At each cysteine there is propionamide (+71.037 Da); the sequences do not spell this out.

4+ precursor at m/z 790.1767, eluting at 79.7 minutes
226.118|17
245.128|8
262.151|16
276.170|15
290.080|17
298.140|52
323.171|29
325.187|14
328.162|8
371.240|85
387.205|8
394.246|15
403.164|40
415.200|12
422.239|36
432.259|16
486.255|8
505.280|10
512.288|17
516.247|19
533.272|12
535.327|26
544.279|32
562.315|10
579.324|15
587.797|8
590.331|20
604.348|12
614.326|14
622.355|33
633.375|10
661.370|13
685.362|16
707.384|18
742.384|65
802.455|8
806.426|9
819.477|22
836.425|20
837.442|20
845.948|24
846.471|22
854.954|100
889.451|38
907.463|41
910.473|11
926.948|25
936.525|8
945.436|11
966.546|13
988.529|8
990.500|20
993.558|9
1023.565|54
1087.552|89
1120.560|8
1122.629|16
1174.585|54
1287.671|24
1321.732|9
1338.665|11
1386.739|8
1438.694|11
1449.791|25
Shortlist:
1. SVFKPFIFGVGAAQPPQVLSPTFGAQDPVR: very strong, 99%
Mods: none
Molecular formula: C149H225N37O39
Monoisotopic mass: 3156.6760 Da
Matched intensity: 68%
Protein: Secernin-2 (SCRN2, F1N3R0)
Species: Bos taurus
Precursor neutral mass: 3156.678 Da
Order not shown by the fragments: S1-I7, P16-Q17, Q26-D27, P28-R30
Assigned peaks:
int QP	226.118
int PF	245.128
int FK	276.170
int QPP	323.171
int PQV	325.187
int GAAQ	328.162
y(3)	371.240
int PPQV	422.239
int PFIF	505.280
b(9)++	512.288
int PPQVL	535.327
y(10)++	544.279
y(11)++	587.797
b(11)++	590.331
y(5)	614.326
int PPQVLS	622.355
b(13)++	661.370
y(6)	685.362
y(7)	742.384
b(7)-NH3	802.455
y(15)++	806.426
b(7)	819.477
y(16)-H2O++	845.948
y(16)++	854.954
y(8)	889.451
y(17)-NH3++	910.473
b(8)	966.546
y(9)	990.500
b(9)	1023.565
y(10)	1087.552
b(10)	1122.629
y(11)	1174.585
y(12)	1287.671
b(13)	1321.732
y(13)	1386.739
b(14)	1449.791
Another precursor seems to contribute: DCLIPM[+15.9949]GITSENVAEQFGISR (3+), giving y(2) 262.151, b(2) 290.080, b(3) 403.164, y(4) 432.259, b(4) 516.247, y(5) 579.324, y(6) 707.384, y(7) 836.425, y(8) 907.463

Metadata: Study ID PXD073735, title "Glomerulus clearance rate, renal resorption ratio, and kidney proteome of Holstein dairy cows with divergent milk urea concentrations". Source organism: Bos taurus. Experimental condition: strain: German Holstein; material: kidney cortex and medulla; medium: total mixed ration, 15% crude protein. Digested with trypsin. The measurements were made on Q Exactive HF.